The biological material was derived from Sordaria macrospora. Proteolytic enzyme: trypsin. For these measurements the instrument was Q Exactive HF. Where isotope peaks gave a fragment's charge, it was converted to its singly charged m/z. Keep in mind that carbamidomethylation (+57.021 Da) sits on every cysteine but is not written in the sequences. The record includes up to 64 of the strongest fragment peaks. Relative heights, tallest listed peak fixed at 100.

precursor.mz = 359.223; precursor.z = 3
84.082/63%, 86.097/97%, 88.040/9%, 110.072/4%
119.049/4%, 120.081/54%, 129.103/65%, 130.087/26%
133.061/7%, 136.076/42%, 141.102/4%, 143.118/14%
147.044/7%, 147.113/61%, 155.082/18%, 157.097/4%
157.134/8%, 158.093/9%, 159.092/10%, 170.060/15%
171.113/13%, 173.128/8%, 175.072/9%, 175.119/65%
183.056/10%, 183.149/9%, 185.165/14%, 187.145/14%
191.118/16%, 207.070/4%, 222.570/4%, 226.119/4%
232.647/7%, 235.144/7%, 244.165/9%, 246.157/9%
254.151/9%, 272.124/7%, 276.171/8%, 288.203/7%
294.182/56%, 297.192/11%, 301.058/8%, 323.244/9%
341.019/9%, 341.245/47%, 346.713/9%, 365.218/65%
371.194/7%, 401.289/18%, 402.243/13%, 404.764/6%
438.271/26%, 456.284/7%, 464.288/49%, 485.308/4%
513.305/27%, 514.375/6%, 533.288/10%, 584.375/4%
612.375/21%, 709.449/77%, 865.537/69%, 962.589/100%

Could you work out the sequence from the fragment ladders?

Precursor: m/z 359.223; charge: 3+; neutral mass: 1074.647 Da.

Here is the y series, read from the C-terminus and starting from water plus a proton (19.018):
y1 147.113: +128.095 = K
y2 294.182: +147.069 = F
y3 365.218: +71.036 = A
y4 464.288: +99.070 = V
End of the y ladder to MH+: 611.37 = a gap that this step does not resolve

Take a proton (1.007) as the start and read the b series from the N-terminus:
b? 456.284: +455.277 = a gap that this step does not resolve
b? 513.305: +57.021 = G
b? 612.375: +99.070 = V

These steps get as far as <455.277>GVVAFK, leaving the gaps open.

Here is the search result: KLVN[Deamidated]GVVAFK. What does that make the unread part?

- KLVN[Deamidated]: calculated 455.274, observed 455.277
Total: 1074.644 Da calculated, 1074.647 Da from the precursor.

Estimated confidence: confident, 98%
Peak assignments:
84.08 → imm K-NH3
86.10 → imm L/I
120.08 → imm F
129.10 → y1-H2O
130.09 → y1-NH3
147.11 → y1
232.65 → y4++
272.12 → internal VN[Deamidated]G
276.17 → y2-H2O
294.18 → y2
323.24 → b3-H2O
365.22 → y3
371.19 → internal VN[Deamidated]GV
438.27 → b4-H2O
456.28 → b4
464.29 → y4
485.31 → a5
513.31 → b5
584.38 → a6
612.38 → b6